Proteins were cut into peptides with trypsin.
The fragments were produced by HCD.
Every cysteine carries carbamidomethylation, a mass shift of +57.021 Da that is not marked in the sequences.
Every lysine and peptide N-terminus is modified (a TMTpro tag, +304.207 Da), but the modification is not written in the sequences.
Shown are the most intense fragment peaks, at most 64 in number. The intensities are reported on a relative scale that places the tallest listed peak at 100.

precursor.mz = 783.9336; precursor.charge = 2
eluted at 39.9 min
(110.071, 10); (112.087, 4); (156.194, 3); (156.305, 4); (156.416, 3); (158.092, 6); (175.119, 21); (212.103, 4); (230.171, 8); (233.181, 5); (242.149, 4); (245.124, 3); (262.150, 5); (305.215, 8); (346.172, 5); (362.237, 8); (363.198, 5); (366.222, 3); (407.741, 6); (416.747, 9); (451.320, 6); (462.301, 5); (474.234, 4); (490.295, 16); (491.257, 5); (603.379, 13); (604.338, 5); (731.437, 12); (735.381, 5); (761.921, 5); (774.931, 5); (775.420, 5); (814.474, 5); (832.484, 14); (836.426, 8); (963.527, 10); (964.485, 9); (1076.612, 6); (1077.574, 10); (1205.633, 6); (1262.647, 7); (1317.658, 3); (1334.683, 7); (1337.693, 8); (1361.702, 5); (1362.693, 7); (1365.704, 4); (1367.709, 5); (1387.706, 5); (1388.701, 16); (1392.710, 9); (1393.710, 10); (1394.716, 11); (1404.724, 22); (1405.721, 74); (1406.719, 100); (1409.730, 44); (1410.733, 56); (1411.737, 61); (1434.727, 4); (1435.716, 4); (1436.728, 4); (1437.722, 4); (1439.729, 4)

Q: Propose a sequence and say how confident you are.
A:
- GQLQTMLQTSR (prob. 0.99)

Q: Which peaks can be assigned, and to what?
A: 112.09 immonium R-NH3 | 158.09 y1-NH3 | 175.12 y1 | 245.12 y2-NH3 | 262.15 y2 | 305.22 whole tag | 346.17 y3-NH3 | 362.24 b1 | 363.20 y3 | 462.30 a2 | 474.23 y4-NH3 | 490.30 b2 | 491.26 y4 | 603.38 b3 | 604.34 y5 | 731.44 b4 | 735.38 y6 | 774.93 p-H2O^2+ | 775.42 p-NH3^2+ | 814.47 b5-H2O | 832.48 b5 | 836.43 y7 | 963.53 b6 | 964.49 y8 | 1076.61 b7 | 1077.57 y9 | 1205.63 y10

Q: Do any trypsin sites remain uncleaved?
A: No missed cleavages.

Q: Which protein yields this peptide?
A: Centrobin (CNTROB, Q8N137), residues 104 to 114.